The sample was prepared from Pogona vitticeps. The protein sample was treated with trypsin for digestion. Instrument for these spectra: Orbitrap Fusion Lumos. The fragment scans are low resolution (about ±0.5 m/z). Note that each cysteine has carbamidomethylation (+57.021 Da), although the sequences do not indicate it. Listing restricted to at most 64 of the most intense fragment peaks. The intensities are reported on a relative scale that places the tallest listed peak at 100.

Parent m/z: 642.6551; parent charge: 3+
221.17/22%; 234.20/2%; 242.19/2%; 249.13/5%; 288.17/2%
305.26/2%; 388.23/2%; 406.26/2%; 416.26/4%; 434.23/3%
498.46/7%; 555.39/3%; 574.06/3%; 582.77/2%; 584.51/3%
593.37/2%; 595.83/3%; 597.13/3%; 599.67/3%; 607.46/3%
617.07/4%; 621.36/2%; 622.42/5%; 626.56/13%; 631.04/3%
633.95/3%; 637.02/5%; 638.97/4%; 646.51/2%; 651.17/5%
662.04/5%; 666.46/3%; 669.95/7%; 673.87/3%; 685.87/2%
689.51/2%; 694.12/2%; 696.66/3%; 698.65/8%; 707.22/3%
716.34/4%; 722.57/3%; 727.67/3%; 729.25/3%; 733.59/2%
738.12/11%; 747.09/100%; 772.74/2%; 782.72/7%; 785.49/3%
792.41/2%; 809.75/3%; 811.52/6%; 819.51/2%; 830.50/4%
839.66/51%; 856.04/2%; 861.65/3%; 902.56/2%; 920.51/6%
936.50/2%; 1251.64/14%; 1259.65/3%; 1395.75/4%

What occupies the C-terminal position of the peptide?
K = lysine.

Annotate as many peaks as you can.
y2 at 234.20 | y3 at 305.26 | y9 at 920.51 | y12 at 1251.64 | y12++ at 626.56 | y13++ at 669.95 | y14 at 1395.75 | y15++ at 747.09 | y18++ at 839.66 | b2 at 249.13 | b5 at 434.23 | b13 at 1259.65 | y9-H2O at 902.56 | y15-H2O++ at 738.12 | b5-H2O at 416.26 | a2 at 221.17 | a5 at 406.26

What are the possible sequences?
TFGGAPGSPSFPRASFGASK
Confidence: 99%
Other possibilities: nothing close